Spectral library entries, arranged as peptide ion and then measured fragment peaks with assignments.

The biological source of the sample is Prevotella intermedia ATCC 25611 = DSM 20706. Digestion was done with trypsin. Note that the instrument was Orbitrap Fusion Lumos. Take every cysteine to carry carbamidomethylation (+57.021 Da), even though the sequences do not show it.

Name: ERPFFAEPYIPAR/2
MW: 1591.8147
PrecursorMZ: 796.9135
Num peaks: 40
159.091 24
169.097 8 PA internal
175.118 52 y(1)
217.133 11 PF-CO internal
225.098 12
227.102 8 EP internal
245.128 12 PF internal
269.124 96 b(2)-NH3
286.151 73 b(2)
326.182 52 y(3)-NH3
343.208 31 y(3)
392.197 8 PFF internal
487.740 8 b(8) 2+
592.276 10 PFFAE internal
654.843 8
716.408 100 y(6)
723.881 12 y(12)-NH3 2+
732.392 54 y(12) 2+
732.894 79 y(12) 2+ M+1
748.378 9 b(6)
787.908 48 p-H2O 2+
788.409 92
798.919 16
845.450 15 y(7)
849.424 9 a(7)
862.909 21
877.419 53 b(7)
916.487 25 y(8)
1063.555 19 y(9)
1109.447 10
1137.535 19 b(9)
1222.622 24 a(10)
1250.617 24 b(10)
1251.620 28 b(10) M+1
1307.675 97 y(11)
1308.678 99 y(11) M+1
1390.711 9 a(12)
1391.715 13 a(12) M+1
1418.706 8 b(12)
1419.709 16
Confidence in the match: high, 99%

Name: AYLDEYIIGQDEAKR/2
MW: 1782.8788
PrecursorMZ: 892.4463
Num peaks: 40
136.076 15 imm Y
175.119 15 y(1)
178.248 4
207.113 29 a(2)
235.108 40 b(2)
245.077 6 DE internal
277.155 6 YL internal
316.113 7 DEA internal
348.191 7 b(3)
358.160 9 LDE internal
374.251 6 y(3)
392.182 10 YLD internal
408.140 10 DEY internal
463.219 10 b(4)
466.233 5
479.177 8
503.294 17 y(4)
521.224 15 YLDE internal
564.269 5 a(5)
574.251 6 b(5)-H2O
592.262 15 b(5)
618.324 5 y(5)
642.244 4
684.287 5
705.344 7
718.854 8 y(12) 2+
727.323 6
746.378 10 y(6)
755.324 14 b(6)
775.399 4 y(13) 2+
786.372 7 y(7)-NH3
803.400 98 y(7)
868.407 7 b(7)
899.454 4 y(8)-NH3
916.483 100 y(8)
1029.568 66 y(9)
1192.629 40 y(10)
1321.672 18 y(11)
1436.698 38 y(12)
1549.779 7 y(13)
Confidence in the match: high, 99%